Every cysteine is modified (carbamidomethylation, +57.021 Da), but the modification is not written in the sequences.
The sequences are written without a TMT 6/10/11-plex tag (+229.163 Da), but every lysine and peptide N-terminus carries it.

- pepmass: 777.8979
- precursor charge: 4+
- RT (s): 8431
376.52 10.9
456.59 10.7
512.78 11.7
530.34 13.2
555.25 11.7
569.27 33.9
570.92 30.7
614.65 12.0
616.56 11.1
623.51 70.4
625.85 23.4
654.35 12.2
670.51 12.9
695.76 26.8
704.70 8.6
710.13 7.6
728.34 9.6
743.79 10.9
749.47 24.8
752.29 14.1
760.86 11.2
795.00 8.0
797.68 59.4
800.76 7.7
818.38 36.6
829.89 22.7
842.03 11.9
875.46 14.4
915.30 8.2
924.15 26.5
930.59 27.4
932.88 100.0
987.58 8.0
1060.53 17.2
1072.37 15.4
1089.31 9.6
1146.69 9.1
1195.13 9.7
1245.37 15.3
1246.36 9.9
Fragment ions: 456.59 (y4) | 670.51 (y6) | 623.51 (y11^2+) | 795.00 (y14^2+) | 930.59 (y17^2+) | 1072.37 (y20^2+) | 512.78 (b7^2+) | 625.85 (b9^2+) | 704.70 (b11^2+) | 818.38 (b13^2+) | 875.46 (b14^2+) | 932.88 (b15^2+) | 1089.31 (b18^2+) | 1146.69 (b19^2+) | 800.76 (y7-NH3) | 569.27 (y5 or b8^2+) | 760.86 (y21^3+ or b12^2+)
Likeliest peptide: FLTHTHGLLGTLNNDPTDDFTLHSGR
Conf.: firm, 99%
Elemental formula: C134[13C]4H211N38[15N]O43; Monoisotopic mass: 3107.5628 Da; Cleavages seen: 12 of 25; From protein: Sushi domain-containing protein 2 (SUSD2, Q9UGT4); Protein's organism: Homo sapiens; Measured neutral mass: 3107.562 Da

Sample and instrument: This sample is of Homo sapiens origin. Sample conditions: run type: fraction series; material: hiPSC-derived pancreatic endocrine cells and adult pancreatic islets (mixed in TMT pool); extract: basic pH reversed-phase peptide fraction. Enzyme used for proteolysis: trypsin. Fragmentation by CID; spectra measured on Orbitrap Fusion. MS2 resolution: low (0.5 m/z tolerance).